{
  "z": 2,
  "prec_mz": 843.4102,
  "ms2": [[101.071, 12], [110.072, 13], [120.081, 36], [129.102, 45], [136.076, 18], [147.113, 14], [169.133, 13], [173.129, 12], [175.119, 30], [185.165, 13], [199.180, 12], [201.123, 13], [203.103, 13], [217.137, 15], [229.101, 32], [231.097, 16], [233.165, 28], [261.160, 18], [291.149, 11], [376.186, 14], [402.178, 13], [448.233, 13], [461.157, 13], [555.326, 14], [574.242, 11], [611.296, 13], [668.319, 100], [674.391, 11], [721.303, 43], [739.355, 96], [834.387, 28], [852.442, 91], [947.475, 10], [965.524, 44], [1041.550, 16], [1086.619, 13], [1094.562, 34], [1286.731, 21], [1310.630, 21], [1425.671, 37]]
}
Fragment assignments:
175.119: y1 +R
834.387: y7
947.475: y8 +L
1094.562: y9 +F
739.355: b7
852.442: b8 +L
402.178: b4-H2O
101.071: immonium Q
120.081: immonium F
136.076: immonium Y
First choice: AYANTAFLETDSVQR 90%
Error: +0.1 ppm
Cleavages seen: 4 of 14
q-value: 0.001
Source protein: Uncharacterized aarF domain-containing protein kinase 2 (ADCK2, Q7Z695)
Protein positions: 217-231
Neutral mass: 1684.806 Da
Residues the ladder does not order: A1-A6, E9-Q14

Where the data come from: Species of origin: Homo sapiens. Sample conditions: strain: HCT116; material: cells; treatment: DSP crosslinking; extract: immunoprecipitation, on-bead tryptic digest. Proteolysis was carried out with trypsin. The peptides were measured on Q Exactive Plus. Fragment m/z values are singly charged equivalents where a charge could be assigned, and as recorded otherwise.